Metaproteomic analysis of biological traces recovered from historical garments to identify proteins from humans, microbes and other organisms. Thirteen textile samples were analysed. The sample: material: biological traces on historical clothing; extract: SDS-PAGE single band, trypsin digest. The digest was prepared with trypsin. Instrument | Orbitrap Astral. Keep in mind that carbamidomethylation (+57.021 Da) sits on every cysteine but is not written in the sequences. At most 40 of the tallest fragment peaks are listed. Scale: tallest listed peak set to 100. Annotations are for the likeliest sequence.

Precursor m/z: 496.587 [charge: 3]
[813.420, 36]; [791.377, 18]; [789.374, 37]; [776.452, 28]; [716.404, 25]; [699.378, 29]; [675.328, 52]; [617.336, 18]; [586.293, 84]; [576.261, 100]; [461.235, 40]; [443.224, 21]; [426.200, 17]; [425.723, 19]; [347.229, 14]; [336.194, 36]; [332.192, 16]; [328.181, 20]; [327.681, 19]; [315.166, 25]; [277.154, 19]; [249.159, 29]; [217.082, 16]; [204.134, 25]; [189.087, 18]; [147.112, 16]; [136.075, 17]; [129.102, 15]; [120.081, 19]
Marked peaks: y1 +K at 147.112; y2 +G at 204.134; y3 +Q at 332.192; y4 +E at 461.235; y5 +D at 576.261; y6 +V at 675.328; y7 +N at 789.374; b5 at 586.293; b6 +L at 699.378; b7 +N at 813.420; y1-H2O at 129.102; y3-NH3 at 315.166; y4-H2O at 443.224
Sequence: SDRLNLNVDEQGK
Posterior probability: 99%
Mods: none
Theoretical neutral mass: 1486.7376 Da
Share of listed intensity explained: 60%
Backbone bonds with an ion: 8 of 12
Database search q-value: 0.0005
Measured neutral mass: 1486.739 Da
Order taken from the database: S1-N5